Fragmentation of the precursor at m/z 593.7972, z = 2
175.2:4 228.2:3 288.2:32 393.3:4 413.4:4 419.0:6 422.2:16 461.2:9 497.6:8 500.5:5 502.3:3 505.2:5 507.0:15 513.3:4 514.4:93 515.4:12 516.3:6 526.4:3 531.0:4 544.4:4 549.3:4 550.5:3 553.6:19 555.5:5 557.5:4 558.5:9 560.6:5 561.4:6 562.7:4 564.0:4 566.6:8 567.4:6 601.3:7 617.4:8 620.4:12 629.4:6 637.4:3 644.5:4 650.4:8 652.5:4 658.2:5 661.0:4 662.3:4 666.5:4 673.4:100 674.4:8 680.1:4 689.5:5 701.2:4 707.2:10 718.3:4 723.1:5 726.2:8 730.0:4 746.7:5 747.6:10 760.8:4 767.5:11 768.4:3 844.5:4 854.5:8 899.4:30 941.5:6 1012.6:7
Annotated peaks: 175.2 = y1 +R; 288.2 = y2 +L; 514.4 = y4 +PE; 629.4 = y5 +D; 393.3 = y6(2+) +R; 558.5 = b4; 673.4 = b5 +D; 899.4 = b7 +PE; 767.5 = y6-18; 674.4 = b5 M+1
What it could be:
#1 (+27.99)-EMLRDPELR	good
PTMs: formylation on the N-terminus
Chemical formula: C49H83N15O17S
Theoretical neutral mass: 1185.5812 Da
Precursor mass error: -1.1 ppm
Bonds covered: 5 of 8
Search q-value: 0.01
Observed mass: 1185.580 Da

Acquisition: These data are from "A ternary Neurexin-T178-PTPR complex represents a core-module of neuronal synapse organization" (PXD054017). Organisms in this study: Mus musculus and Rattus norvegicus. Cleaved with trypsin. Fragment m/z values are accurate only to about 0.5.